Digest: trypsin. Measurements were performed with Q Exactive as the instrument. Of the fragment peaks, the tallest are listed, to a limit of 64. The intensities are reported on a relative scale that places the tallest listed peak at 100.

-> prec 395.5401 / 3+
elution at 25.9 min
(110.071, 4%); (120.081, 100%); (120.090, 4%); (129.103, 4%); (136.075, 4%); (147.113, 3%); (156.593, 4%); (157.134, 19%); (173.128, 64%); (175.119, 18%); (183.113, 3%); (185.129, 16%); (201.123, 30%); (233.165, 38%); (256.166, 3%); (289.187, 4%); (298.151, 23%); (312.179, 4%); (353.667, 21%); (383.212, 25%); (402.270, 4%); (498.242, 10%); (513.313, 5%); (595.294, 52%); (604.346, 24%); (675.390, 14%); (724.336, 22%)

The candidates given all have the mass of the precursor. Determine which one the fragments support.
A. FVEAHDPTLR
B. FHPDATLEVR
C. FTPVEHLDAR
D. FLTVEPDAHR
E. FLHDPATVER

D, namely FLTVEPDAHR. In terms of matched b and y ions, the counts are 1 for A, 1 for B, 1 for C, 8 for D and 1 for E.

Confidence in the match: almost certain, 99%
Ion assignments:
- 110.071: immonium H
- 120.081: immonium F
- 156.593: y(2)++
- 173.128: internal-TV-CO
- 175.119: y(1)
- 183.113: internal-TV-H2O
- 201.123: internal-TV
- 233.165: a(2)
- 298.151: y(5)++
- 312.179: y(2)
- 353.667: y(6)-H2O++
- 383.212: y(3)
- 498.242: y(4)
- 595.294: y(5)
- 724.336: y(6)
Probable second peptide in the scan: LAAMIAAK, charge 2, m/z 394.74; its peaks: y(1) 147.113, b(2) 185.129, b(3) 256.166, y(3) 289.187, y(4) 402.270, y(6) 604.346, y(7) 675.390